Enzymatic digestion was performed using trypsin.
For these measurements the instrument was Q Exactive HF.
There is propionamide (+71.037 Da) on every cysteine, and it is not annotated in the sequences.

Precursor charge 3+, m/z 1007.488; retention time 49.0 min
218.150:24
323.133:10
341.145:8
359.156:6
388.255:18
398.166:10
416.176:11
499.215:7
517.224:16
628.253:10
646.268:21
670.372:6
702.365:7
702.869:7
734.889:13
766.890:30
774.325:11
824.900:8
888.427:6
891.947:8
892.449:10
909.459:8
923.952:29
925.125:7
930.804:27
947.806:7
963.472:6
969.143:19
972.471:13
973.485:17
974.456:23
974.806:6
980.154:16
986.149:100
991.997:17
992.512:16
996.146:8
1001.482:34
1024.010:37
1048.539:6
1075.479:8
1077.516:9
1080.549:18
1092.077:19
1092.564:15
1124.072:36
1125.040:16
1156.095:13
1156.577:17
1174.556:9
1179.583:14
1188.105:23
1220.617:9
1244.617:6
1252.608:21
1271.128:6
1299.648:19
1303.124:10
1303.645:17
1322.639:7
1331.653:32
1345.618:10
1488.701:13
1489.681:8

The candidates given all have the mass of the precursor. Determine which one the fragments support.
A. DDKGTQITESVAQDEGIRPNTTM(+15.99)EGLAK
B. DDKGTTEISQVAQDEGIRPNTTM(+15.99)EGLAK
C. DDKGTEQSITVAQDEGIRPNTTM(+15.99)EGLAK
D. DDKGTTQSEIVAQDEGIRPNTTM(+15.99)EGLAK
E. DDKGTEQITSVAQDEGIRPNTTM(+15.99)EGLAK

C (DDKGTEQSITVAQDEGIRPNTTM(+15.99)EGLAK).

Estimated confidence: firm
Marked peaks: y2 (218.150); y4 (388.255); y10 (1077.516); y13^2 (702.365); y14^2 (766.890); y16^2 (888.427); y17^2 (923.952); y18^2 (973.485); y19^2 (1024.010); y20^2 (1080.549); y21^2 (1124.072); y22^2 (1188.105); y23^2 (1252.608); y24^2 (1303.124); y25^2 (1331.653); y26^3 (930.804); y27^3 (969.143); b3 (359.156); b4 (416.176); b5 (517.224); b6 (646.268); b7 (774.325); b9 (974.456); b10 (1075.479); b11 (1174.556); b14 (1488.701); b18^2 (972.471); b25^2 (1345.618); y13-64^2 (670.372); y14-64^2 (734.889); y17-64^2 (891.947); y22-64^2 (1156.095); y22-17^2 (1179.583); y23-64^2 (1220.617); y25-64^2 (1299.648); y25-18^2 (1322.639); b3-18 (341.145); b4-18 (398.166); b5-18 (499.215); b6-18 (628.253); b18-18^2 (963.472); precursor-64^3 (986.149); precursor-18^3 (1001.482); y13^2 iso1 (702.869); y17-64^2 iso1 (892.449)